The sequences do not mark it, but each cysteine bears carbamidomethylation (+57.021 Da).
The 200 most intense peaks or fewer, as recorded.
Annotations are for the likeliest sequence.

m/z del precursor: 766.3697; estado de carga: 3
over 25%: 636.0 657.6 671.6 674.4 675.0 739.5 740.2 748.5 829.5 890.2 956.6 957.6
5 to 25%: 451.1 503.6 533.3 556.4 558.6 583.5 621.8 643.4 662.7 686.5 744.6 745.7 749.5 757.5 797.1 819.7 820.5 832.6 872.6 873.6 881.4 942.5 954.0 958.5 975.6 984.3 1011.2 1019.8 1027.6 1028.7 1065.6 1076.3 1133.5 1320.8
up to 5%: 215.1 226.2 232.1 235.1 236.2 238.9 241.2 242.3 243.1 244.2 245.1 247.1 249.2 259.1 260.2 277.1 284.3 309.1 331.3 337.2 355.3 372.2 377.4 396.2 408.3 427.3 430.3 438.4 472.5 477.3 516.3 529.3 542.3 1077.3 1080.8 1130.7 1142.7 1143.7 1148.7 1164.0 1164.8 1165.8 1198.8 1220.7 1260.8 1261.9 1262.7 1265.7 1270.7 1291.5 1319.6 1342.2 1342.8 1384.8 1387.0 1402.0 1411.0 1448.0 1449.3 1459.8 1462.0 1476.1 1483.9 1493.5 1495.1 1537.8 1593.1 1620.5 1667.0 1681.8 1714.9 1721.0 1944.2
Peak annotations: 331.3 y3 +ALK, 956.6 y9, 1027.6 y10 +A, 1164.8 y11 +H, 797.1 y15++, 890.2 y17++ +DA, 954.0 y18++ +K, 277.1 b2 +FE, 820.5 b7, 1133.5 b10 +GQQ, 1270.7 b11 +H, 636.0 b11++, 671.6 b12++ +A, 748.5 b14++ +PG, 984.3 b18++, 1019.8 b19++ +A, 1076.3 b20++ +L, 542.3 y5-NH3, 259.1 b2-H2O, 249.2 a2, 662.7 b12-H2O++ or b12-NH3++, 674.4 y19+++ or b19-H2O+++, 739.5 y14++ or b14-H2O++, 832.6 y16++ or b15-H2O++, 881.4 y17-H2O++ or y17-NH3++, 957.6 y9 iso1, 1028.7 y10 iso1, 1165.8 y11 iso1
Candidate: FENKDAN(+0.98)GQQHAPGWGLDALK
Match probability: 0.95
Alternative assignments: n/a
PTMs: deamidation on N7
Calculated mass: 2296.0873 Da
Precursor mass error: +0.0 ppm
Cleavages seen: 12 of 20
Neutral mass: 2296.087 Da
Order taken from the database: F1-E2, D5-A6, G8-Q10, P13-G14, W15-D18

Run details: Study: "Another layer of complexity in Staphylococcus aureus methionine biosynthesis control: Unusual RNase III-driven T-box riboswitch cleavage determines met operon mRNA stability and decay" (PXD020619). Organism of origin: Staphylococcus aureus subsp. aureus str. Newman. Enzyme used for proteolysis: trypsin. Fragment m/z values are accurate only to about 0.5.